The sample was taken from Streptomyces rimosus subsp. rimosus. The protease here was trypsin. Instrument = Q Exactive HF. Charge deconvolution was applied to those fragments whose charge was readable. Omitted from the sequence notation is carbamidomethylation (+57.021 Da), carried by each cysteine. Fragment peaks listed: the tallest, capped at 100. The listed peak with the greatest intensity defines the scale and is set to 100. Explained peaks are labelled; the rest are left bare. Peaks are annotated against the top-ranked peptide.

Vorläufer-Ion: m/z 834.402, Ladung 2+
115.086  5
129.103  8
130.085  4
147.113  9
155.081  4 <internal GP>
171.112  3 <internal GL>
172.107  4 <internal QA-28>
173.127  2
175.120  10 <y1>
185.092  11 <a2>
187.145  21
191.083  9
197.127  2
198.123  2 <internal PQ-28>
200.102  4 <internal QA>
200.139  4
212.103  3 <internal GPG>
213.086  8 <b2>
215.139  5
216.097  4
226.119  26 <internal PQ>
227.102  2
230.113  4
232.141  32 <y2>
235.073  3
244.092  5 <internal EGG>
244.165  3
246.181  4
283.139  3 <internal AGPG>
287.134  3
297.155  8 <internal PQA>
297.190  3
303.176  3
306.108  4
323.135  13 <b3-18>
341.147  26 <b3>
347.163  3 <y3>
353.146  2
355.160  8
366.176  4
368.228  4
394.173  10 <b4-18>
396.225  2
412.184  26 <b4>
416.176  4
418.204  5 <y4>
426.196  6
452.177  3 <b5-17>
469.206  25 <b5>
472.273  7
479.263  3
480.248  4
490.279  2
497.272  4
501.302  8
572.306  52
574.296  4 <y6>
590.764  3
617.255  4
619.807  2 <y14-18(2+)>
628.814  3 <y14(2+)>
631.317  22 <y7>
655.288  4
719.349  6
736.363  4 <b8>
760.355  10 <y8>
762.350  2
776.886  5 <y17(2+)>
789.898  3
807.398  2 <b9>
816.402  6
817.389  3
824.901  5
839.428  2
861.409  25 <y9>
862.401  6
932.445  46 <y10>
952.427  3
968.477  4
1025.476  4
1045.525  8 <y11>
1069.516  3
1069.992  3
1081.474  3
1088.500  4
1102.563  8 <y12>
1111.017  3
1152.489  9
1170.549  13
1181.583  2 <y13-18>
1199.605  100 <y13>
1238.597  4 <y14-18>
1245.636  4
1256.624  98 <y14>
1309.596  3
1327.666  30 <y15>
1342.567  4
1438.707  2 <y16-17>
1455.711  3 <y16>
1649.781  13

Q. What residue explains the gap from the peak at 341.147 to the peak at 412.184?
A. Gap: 71.037 | Match: alanine (A) | Residue mass: 71.037

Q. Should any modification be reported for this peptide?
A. No.

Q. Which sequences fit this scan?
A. DPQAGPGLATEGGVADGR (99%)